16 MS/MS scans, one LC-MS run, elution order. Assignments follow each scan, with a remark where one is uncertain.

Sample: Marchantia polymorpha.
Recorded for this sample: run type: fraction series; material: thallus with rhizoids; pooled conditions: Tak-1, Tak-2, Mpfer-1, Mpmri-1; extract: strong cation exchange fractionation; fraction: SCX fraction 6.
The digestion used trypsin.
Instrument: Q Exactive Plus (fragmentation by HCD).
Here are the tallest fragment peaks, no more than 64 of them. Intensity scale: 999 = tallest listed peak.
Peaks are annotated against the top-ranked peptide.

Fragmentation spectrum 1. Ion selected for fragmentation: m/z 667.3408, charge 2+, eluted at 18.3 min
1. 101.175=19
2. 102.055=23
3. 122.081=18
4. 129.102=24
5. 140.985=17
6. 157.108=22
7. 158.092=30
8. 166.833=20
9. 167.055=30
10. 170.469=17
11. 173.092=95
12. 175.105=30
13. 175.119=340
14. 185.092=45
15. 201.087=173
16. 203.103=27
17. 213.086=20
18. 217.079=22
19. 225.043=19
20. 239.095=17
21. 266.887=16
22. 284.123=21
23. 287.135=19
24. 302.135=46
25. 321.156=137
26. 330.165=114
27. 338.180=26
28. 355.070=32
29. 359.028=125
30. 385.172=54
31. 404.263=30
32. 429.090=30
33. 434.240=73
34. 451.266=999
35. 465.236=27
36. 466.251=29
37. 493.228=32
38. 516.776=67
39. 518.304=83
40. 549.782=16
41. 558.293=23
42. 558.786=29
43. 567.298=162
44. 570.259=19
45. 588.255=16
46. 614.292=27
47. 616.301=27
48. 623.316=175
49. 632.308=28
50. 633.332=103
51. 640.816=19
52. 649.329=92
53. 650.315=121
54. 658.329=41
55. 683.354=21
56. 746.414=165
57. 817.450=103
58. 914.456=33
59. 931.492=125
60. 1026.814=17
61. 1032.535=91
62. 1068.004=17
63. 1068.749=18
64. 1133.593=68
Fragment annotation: 175.119: y1 +R, 404.263: y3 +TK, 518.304: y4 +N, 633.332: y5 +N[Deamidated], 746.414: y6 +L, 817.450: y7 +A, 931.492: y8 +N, 466.251: y8^2+, 1032.535: y9 +T, 516.776: y9^2+, 1133.593: y10 +T, 567.298: y10^2+, 201.087: b2 +AE, 302.135: b3 +T, 588.255: b6 +TNA, 157.108: y1-H2O, 158.092: y1-NH3, 616.301: y5-NH3, 558.293: y10-H2O^2+, 558.786: y10-NH3^2+, 284.123: b3-H2O, 385.172: b4-H2O, 173.092: a2, 658.329: prec-H2O^2+, 185.092: int TT-H2O, 203.103: int TT, 287.135: int TNA, 102.055: imm. E
Top candidate: AETTNALN[Deamidated]NTKR [0.95]
Formula: C53H92N18O22
Matched intensity: 45%

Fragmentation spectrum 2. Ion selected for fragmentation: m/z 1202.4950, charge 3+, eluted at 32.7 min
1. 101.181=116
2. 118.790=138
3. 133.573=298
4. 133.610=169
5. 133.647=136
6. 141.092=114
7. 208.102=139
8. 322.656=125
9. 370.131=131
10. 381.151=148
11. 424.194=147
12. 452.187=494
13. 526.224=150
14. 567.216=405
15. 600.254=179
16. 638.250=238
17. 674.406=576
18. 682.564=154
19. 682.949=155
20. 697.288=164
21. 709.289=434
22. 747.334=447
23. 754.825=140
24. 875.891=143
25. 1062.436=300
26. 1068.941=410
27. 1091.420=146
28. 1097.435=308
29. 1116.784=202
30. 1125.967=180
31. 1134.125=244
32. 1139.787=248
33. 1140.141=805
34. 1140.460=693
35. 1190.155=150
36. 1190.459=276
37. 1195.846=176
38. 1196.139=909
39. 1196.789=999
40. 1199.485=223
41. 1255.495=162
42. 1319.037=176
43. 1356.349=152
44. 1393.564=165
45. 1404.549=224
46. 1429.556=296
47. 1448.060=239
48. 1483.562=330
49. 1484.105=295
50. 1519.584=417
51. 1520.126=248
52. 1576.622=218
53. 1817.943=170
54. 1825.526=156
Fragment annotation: 747.334: y7, 1062.436: y10 +AED, 1199.485: y11 +H, 600.254: y11^2+, 1393.564: y13 +GH, 697.288: y13^2+, 1125.967: y20^2+, 1190.459: y21^2+ +E, 1404.549: y25^2+, 1448.060: y26^2+ +S, 1576.622: y29^2+ +DAA, 1139.787: y32^3+ +AGH, 452.187: b5, 567.216: b6 +D, 638.250: b7 +A, 709.289: b8 +A, 208.102: y4-H2O^2+, 1097.435: b21-NH3^2+, 424.194: a5, 1196.139: prec-NH3^3+, 381.151: int DAGH
Top candidate: ADAGHDAASGDQQEDEEEQLNGHHAEDGEQNGSR selected as M+2 [0.75] or ADAGHDAASGDQQEDEEEQLN[Deamidated]GHHAEDGEQNGSR selected as M+1 [0.15]

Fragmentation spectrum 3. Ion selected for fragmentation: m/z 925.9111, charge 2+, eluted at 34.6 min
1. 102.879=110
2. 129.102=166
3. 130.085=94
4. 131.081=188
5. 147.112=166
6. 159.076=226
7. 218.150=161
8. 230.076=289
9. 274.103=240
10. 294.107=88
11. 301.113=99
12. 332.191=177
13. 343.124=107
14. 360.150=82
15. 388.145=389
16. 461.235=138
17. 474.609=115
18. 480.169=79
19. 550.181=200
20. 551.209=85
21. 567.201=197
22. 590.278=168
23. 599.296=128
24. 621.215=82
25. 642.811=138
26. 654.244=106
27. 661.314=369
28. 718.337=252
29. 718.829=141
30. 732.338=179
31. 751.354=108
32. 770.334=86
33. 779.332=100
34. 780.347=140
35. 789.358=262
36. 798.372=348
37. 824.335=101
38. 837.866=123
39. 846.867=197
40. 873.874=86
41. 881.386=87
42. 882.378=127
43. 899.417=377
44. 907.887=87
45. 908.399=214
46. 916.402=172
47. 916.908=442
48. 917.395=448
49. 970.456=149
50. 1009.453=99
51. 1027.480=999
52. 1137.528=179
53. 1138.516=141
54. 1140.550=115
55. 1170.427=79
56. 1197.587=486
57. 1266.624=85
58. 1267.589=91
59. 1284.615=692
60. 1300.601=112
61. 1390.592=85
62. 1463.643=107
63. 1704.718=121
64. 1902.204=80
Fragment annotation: -
Top candidate: not identified

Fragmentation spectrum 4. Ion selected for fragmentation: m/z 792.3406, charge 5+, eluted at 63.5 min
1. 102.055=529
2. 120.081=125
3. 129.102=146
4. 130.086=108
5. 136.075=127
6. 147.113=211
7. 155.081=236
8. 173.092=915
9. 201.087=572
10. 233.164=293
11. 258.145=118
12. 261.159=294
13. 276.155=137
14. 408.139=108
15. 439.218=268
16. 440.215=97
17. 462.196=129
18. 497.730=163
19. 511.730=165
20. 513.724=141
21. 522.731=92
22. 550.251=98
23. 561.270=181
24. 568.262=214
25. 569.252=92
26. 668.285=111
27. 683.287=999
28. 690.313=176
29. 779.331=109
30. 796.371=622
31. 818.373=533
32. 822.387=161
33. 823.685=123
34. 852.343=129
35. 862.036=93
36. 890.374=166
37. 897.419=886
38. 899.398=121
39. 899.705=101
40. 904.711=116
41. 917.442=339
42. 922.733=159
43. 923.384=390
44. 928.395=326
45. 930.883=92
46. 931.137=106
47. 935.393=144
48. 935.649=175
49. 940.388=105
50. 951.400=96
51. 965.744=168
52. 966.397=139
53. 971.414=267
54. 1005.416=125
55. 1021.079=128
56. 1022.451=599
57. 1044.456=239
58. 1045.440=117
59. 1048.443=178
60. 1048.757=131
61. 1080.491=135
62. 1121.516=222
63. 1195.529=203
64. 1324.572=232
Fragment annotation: 147.113: y1 +K, 276.155: y2 +E, 439.218: y3 +Y, 568.262: y4 +E, 683.287: y5 +D, 796.371: y6 +L, 897.419: y7 +T, 1044.456: y8 +M[Oxidation], 522.731: y8^2+, 201.087: b2 +AE, 852.343: b8, 923.384: b9 +A, 462.196: b9^2+, 1022.451: b10 +V, 511.730: b10^2+, 1121.516: b11 +V, 890.374: b24^3+, 928.395: b25^3+ +N, 971.414: b26^3+ +E, 129.102: y1-H2O, 130.086: y1-NH3, 258.145: y2-H2O, 550.251: y4-H2O, 513.724: y8-H2O^2+, 1005.416: b10-NH3, 173.092: a2, 408.139: int DEY, 102.055: imm. E, 136.075: imm. Y
Top candidate: AEGENHVDAVVTEDGEKKEEEEEDNEM[Oxidation]TLDEYEK selected as M+2 [0.85] or anything else [0.15]
Formula: C161H247N41O73S
Matched intensity: 61%

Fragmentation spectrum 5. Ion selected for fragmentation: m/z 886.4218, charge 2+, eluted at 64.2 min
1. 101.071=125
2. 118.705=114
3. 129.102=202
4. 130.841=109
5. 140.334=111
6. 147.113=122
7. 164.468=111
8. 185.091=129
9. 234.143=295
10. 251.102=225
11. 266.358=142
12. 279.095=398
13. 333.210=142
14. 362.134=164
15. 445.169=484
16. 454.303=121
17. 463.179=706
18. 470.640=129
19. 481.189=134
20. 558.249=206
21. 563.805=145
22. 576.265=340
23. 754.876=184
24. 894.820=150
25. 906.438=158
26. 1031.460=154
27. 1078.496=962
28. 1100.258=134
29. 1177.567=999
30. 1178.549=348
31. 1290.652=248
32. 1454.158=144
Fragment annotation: 147.113: y1 +K, 234.143: y2 +S, 333.210: y3 +V, 906.438: y9, 1078.496: y11 +GD, 1177.567: y12 +V, 1290.652: y13 +I, 279.095: b2 +DY, 481.189: b4 +TT, 129.102: y1-H2O, 362.134: b3-H2O, 463.179: b4-H2O, 576.265: b5-H2O, 251.102: a2, 101.071: imm. Q
Top candidate: DYTTIVGDGTTQDAVSK selected as M+1 [0.99]
Formula: C74H119N19O31
Matched intensity: 64%

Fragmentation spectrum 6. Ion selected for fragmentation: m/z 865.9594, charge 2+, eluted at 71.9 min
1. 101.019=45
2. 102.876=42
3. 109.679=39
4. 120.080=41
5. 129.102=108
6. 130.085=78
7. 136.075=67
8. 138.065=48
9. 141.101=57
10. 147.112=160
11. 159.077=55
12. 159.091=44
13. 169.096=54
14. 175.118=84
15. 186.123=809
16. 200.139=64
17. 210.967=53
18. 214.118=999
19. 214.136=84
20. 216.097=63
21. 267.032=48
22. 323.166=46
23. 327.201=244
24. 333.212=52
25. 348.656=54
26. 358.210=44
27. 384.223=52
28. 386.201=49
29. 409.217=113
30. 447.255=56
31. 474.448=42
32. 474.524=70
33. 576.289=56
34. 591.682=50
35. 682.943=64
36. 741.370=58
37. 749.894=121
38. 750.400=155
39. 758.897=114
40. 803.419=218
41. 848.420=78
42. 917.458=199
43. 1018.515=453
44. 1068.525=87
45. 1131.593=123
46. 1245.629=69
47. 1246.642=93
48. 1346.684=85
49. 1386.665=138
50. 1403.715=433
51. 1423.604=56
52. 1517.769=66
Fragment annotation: 147.112: y1 +K, 333.212: y3 +SV, 447.255: y4 +N, 576.289: y5 +E, 803.419: y8 +GGL, 917.458: y9 +N, 1018.515: y10 +T, 1131.593: y11 +L, 1245.629: y12 +N, 1346.684: y13 +T, 1403.715: y14 +G, 758.897: y15^2+ +I, 214.118: b2 +NV, 327.201: b3 +I, 384.223: b4 +G, 129.102: y1-H2O, 130.085: y1-NH3, 1386.665: y14-NH3, 749.894: y15-H2O^2+, 186.123: a2, 159.077: int GT, 216.097: int TN, 386.201: int IGTN, 750.400: y15-H2O^2+ M+1, 1246.642: y12 M+1
Top candidate: NVIGTNLTNGGLENSVK selected as M+1 [0.99]
Formula: C72H124N22O27
Matched intensity: 76%

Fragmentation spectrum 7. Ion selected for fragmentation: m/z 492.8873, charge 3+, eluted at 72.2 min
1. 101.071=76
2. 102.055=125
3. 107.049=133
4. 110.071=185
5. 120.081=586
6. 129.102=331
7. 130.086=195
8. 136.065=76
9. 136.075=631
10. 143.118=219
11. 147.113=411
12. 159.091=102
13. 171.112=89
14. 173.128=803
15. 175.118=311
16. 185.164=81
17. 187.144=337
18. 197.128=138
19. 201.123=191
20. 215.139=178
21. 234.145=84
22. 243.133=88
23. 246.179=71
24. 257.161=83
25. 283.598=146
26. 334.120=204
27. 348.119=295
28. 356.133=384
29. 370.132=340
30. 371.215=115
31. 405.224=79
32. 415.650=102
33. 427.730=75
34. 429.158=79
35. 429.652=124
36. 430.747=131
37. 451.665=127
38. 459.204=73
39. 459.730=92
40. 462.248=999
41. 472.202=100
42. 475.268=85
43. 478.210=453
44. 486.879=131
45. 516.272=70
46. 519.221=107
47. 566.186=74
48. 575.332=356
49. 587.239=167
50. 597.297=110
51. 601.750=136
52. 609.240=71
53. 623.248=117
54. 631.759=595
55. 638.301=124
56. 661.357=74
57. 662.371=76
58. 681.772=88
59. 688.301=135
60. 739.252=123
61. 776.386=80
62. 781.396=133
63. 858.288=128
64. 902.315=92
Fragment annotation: 175.118: y1 +R, 405.224: y3 +MV, 462.248: y4 +G, 575.332: y5 +I, 631.759: y10^2+, 688.301: y11^2+ +L, 459.204: y11^3+, 215.139: b2 +TL, 739.252: b6, 902.315: b7 +Y, 257.161: y2-NH3, 623.248: y10-NH3^2+, 197.128: b2-H2O, 187.144: a2, 486.879: prec-H2O^3+, 102.055: imm. E, 136.075: imm. Y
Top candidate: TLNENEYIGMVR with a calcium ion in place of two protons (+37.947 Da) (unlocalised) [0.90]

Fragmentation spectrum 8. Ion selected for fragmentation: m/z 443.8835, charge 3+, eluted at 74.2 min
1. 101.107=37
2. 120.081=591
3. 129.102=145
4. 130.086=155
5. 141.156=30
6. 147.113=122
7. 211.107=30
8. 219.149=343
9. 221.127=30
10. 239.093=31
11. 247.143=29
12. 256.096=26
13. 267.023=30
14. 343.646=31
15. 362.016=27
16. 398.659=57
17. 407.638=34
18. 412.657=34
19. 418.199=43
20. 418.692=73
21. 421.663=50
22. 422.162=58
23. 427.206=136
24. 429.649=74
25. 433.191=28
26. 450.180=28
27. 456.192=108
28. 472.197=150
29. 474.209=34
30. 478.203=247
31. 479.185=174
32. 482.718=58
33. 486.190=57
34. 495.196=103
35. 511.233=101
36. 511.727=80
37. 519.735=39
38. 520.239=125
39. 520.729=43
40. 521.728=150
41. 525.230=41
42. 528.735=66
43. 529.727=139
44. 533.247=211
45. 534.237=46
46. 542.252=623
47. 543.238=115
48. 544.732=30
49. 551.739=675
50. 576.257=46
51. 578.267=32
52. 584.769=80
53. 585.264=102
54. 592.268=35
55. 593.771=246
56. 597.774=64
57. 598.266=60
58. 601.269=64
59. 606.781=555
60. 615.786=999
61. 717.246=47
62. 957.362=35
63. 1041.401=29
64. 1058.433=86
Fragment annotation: -
Top candidate: unknown

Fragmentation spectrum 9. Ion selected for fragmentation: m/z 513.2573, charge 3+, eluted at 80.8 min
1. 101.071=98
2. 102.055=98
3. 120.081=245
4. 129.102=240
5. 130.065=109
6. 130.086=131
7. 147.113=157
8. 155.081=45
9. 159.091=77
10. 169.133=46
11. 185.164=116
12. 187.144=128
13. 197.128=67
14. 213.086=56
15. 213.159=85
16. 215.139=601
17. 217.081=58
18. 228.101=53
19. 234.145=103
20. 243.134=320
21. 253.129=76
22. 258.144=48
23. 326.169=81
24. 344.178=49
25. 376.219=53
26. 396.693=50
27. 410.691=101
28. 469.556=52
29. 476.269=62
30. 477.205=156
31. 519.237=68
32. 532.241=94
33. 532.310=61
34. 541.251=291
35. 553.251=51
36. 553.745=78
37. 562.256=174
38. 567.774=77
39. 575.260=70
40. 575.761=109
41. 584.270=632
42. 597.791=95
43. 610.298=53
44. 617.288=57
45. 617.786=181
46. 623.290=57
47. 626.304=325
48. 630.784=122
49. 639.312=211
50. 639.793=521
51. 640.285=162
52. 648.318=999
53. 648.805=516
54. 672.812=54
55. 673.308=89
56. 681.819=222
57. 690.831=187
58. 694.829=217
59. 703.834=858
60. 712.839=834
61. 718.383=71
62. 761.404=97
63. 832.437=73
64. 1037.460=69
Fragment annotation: 147.113: y1 +K, 376.219: y3 +TQ, 532.310: y5 +GV, 718.383: y6 +W, 541.251: y9^2+ +PVE[Cation:Ca], 597.791: y10^2+ +L, 648.318: y11^2+ +T, 712.839: y12^2+ +E, 243.134: b2 +IE, 344.178: b3 +T, 129.102: y1-H2O, 130.086: y1-NH3, 258.144: y2-NH3, 532.241: y9-H2O^2+, 639.312: y11-H2O^2+, 703.834: y12-H2O^2+, 326.169: b3-H2O, 215.139: a2, 169.133: int PV-CO, 197.128: int PV, 101.071: imm. Q, 102.055: imm. E, 159.091: imm. W
Top candidate: IETLPVEWGVTQK + a calcium ion in place of two protons (+37.947 Da) (site open) [0.90]

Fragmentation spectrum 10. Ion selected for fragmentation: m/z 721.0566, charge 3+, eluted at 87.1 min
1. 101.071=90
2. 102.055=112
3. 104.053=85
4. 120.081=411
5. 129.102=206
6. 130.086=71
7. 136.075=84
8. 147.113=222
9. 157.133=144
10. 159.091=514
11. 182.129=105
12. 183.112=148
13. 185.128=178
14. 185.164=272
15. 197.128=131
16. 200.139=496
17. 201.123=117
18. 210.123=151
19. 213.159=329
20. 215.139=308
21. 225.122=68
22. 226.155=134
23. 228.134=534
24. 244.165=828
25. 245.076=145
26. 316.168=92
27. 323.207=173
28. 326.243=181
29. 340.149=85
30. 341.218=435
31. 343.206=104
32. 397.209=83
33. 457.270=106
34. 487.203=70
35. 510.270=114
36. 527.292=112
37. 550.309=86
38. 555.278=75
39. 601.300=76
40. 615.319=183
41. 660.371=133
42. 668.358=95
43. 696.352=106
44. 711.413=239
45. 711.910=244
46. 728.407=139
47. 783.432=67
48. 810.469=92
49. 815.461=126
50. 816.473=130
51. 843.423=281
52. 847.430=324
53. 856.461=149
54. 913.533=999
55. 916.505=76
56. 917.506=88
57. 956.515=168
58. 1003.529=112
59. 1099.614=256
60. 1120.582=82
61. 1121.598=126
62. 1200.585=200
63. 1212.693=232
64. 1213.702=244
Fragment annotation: 147.113: y1 +K, 244.165: y2 +P, 815.461: y9, 916.505: y10 +T, 201.123: b2 +LS, 601.300: b6, 129.102: y1-H2O, 130.086: y1-NH3, 226.155: y2-H2O, 183.112: b2-H2O, 104.053: imm. M, 120.081: imm. F, 917.506: y10 M+1
Top candidate: LSMP[Oxidation]GVPVAGIGFTGALASATPK selected as M+3 [0.55] or LSM[Oxidation]PGVPVAGIGFTGALASATPK selected as M+3 [0.30] or anything else [0.15]

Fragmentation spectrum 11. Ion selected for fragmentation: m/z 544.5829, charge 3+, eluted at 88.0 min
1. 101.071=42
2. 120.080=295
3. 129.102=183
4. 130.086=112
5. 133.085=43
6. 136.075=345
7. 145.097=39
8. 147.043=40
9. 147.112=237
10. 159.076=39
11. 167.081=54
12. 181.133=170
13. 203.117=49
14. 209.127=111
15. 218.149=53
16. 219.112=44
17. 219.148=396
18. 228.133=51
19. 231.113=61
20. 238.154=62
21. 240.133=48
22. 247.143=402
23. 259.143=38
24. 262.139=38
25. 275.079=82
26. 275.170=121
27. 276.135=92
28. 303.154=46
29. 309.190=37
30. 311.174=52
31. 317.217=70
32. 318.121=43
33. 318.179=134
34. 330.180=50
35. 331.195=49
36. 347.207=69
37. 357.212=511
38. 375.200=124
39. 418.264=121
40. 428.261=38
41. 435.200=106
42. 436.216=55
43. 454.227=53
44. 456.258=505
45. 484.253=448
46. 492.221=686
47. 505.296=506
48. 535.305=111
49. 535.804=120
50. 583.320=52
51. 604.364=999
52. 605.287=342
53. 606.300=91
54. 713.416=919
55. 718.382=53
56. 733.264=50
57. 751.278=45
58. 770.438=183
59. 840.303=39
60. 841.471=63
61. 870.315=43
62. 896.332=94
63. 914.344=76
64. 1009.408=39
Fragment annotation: 147.112: y1 +K, 218.149: y2 +A, 275.170: y3 +G, 435.200: y4 +C[Carbamidomethyl], 492.221: y5 +G, 303.154: y6^2+ +L, 718.382: y7 +L, 159.076: b2 +AS, 751.278: b7, 914.344: b8 +Y, 129.102: y1-H2O, 130.086: y1-NH3, 240.133: b3-H2O, 733.264: b7-H2O, 896.332: b8-H2O, 1009.408: b9-H2O, 275.079: int GC[Carbamidomethyl]G, 136.075: imm. Y
Top candidate: ASVPTIEYLLGC[Carbamidomethyl]GAK and an iron(III) ion in place of three protons (+52.911 Da), position not fixed by the fragments [0.90]

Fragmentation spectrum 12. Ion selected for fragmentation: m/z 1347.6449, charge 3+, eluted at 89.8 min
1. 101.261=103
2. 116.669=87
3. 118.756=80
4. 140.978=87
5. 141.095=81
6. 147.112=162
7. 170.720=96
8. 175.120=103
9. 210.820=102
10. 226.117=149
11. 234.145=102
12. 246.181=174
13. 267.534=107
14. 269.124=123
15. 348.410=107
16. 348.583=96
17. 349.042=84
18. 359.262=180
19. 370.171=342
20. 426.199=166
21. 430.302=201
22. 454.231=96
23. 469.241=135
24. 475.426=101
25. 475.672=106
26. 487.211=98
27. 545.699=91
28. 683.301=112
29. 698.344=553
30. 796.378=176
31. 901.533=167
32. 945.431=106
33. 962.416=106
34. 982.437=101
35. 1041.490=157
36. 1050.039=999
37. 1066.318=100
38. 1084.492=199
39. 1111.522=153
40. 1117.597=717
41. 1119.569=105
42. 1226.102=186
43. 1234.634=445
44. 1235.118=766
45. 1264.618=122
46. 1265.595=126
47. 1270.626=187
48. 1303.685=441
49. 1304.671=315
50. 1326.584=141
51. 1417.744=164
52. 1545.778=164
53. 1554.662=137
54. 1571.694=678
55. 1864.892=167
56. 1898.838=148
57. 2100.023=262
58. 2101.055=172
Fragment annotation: 147.112: y1 +K, 246.181: y2 +V, 359.262: y3 +L, 430.302: y4 +A, 901.533: y8, 1117.597: y10 +SE, 1303.685: y11 +W, 1050.039: y19^2+, 1234.634: y23^2+, 469.241: b5, 698.344: b7 +TQ, 1084.492: b11, 1326.584: b14 +GNA, 1571.694: b17 +SSA, 1226.102: y23-NH3^2+, 226.117: b5-H2O^2+, 1554.662: b17-NH3, 962.416: b21-NH3^2+, 269.124: int PNG, 370.171: int SAPN, 426.199: int PGAAE
Top candidate: KGPADTQPSSN[Deamidated]GNASSAPNGTPGAAEQELWSETQELALVK selected as M+2 [0.90]
Formula: C170H268N48O66
Matched intensity: 55%

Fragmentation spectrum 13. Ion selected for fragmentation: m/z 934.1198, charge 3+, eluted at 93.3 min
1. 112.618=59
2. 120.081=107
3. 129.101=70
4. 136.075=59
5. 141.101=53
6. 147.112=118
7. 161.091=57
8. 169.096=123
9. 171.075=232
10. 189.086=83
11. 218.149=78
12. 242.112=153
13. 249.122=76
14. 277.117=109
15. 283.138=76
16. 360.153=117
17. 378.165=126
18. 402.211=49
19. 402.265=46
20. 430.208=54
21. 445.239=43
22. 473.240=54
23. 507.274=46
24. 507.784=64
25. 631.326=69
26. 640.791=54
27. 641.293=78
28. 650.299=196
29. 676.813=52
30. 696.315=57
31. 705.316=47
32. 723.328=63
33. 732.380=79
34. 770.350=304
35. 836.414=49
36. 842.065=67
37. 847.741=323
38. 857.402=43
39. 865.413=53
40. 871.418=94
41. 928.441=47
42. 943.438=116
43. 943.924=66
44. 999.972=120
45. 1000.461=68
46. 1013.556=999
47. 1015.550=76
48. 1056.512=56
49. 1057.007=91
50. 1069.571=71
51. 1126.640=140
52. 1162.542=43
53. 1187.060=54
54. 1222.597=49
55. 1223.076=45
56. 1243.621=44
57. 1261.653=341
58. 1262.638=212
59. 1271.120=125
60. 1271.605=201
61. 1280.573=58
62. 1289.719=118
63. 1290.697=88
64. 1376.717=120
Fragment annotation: 147.112: y1 +K, 218.149: y2 +A, 1261.653: y12, 631.326: y12^2+, 943.438: y18^2+, 999.972: y19^2+ +L, 1056.512: y20^2+ +I, 1187.060: y22^2+ +NF, 1222.597: y23^2+ +A, 1271.120: y24^2+ +P, 847.741: y24^3+, 871.418: y25^3+ +A, 189.086: b2 +TS, 129.101: y1-H2O, 1243.621: y12-H2O, 171.075: b2-H2O, 242.112: b3-H2O, 161.091: a2, 928.441: prec-NH3^3+, 283.138: int PAN, 430.208: int PANF, 120.081: imm. F, 136.075: imm. Y, 1057.007: y20^2+ M+1
Top candidate: TSAPANFILGDSLVDPGNNNYIGTLAK and a calcium ion in place of two protons (+37.947 Da), position not fixed by the fragments [0.40] or anything else [0.60]

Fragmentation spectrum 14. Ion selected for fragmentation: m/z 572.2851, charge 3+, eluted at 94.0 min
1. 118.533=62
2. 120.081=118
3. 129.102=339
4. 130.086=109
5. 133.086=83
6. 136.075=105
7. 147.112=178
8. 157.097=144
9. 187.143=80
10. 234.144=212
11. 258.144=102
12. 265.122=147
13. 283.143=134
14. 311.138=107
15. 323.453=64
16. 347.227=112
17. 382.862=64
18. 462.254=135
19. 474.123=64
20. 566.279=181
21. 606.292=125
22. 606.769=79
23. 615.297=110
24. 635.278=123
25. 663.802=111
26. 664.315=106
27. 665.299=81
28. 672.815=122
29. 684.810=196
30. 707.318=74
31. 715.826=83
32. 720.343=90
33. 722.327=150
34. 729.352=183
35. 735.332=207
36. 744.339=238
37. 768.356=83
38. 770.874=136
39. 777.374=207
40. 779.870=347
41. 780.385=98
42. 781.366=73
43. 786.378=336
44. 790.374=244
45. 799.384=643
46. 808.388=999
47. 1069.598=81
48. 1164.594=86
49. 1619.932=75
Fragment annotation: 147.112: y1 +K, 234.144: y2 +S, 347.227: y3 +L, 462.254: y4 +D, 615.297: y11^2+, 672.815: y12^2+ +D, 729.352: y13^2+ +L, 779.870: y14^2+ +T, 808.388: y15^2+ +G, 157.097: b2 +VG, 258.144: b3 +T, 130.086: y1-NH3, 606.292: y11-H2O^2+, 663.802: y12-H2O^2+, 720.343: y13-H2O^2+, 770.874: y14-H2O^2+, 799.384: y15-H2O^2+, 129.102: a2, 566.279: prec-H2O^3+
Top candidate: VGTLDSLLTLSDDLSK plus a calcium ion in place of two protons (+37.947 Da), site not determined [0.90]

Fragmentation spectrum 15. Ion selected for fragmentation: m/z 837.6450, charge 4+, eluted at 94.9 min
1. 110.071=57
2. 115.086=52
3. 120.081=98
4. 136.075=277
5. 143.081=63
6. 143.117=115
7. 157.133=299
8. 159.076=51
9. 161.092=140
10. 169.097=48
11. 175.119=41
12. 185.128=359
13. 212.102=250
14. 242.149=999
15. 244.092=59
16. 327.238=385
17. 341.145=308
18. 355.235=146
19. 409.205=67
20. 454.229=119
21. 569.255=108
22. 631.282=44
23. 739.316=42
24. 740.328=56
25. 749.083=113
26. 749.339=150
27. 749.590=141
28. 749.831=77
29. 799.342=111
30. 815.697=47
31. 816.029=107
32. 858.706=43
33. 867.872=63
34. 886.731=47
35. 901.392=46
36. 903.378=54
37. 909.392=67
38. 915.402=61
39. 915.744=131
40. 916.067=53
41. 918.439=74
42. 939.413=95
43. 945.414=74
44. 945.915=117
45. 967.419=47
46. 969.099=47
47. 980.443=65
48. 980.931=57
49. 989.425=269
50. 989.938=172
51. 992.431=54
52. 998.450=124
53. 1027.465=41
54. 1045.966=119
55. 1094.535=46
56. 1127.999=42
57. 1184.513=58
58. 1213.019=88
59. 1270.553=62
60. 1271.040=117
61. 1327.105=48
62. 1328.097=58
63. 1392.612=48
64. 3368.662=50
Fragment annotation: 161.092: y2 +AA, 867.872: y17^2+, 945.915: y19^2+ +GV, 989.425: y20^2+ +S, 1045.966: y21^2+ +L, 1184.513: y23^2+ +NY, 1213.019: y24^2+ +G, 1270.553: y25^2+ +D, 1327.105: y26^2+ +I, 185.128: b2 +AL, 242.149: b3 +G, 355.235: b4 +L, 1094.535: b11, 143.081: y2-H2O, 980.443: y20-H2O^2+, 157.133: a2, 327.238: a4, 159.076: int AS, 212.102: int PN, 244.092: int NE, 341.145: int PNE, 454.229: int LPNE, 569.255: int PNEID, 110.071: imm. H, 136.075: imm. Y
Top candidate: ALGLPNEIDGNYLSGVHPELVLASADDETSAAA and a calcium ion in place of two protons (+37.947 Da), position not fixed by the fragments [0.40] or anything else [0.60]

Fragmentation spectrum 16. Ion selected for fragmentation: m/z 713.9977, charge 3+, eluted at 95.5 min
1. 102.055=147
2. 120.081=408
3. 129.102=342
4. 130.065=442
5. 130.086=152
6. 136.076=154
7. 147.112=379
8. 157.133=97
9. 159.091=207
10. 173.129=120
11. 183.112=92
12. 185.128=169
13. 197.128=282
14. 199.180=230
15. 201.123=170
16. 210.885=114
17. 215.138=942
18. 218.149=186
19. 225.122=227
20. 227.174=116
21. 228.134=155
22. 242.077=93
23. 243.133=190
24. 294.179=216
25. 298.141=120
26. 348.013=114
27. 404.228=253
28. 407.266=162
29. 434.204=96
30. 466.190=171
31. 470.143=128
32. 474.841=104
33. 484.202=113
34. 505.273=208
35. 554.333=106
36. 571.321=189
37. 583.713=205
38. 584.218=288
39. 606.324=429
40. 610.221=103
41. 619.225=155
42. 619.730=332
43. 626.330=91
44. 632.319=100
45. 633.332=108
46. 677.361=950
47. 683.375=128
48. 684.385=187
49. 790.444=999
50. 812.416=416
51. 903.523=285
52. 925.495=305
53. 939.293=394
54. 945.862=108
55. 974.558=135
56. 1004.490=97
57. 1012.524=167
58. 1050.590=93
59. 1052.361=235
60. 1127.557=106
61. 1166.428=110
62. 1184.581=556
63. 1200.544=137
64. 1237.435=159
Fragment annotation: 147.112: y1 +K, 218.149: y2 +A, 404.228: y3 +W, 505.273: y4 +T, 606.324: y5 +T, 677.361: y6 +A, 790.444: y7 +L, 903.523: y8 +L, 974.558: y9 +A, 201.123: b2 +LS, 939.293: b9, 1052.361: b10 +L, 1166.428: b11 +N, 1237.435: b12 +A, 129.102: y1-H2O, 130.086: y1-NH3, 183.112: b2-H2O, 173.129: a2, 102.055: imm. E, 159.091: imm. W
Top candidate: LSDPASDEALNALLATTWAK, carrying an iron(III) ion in place of three protons (+52.911 Da) at an undetermined site [0.90]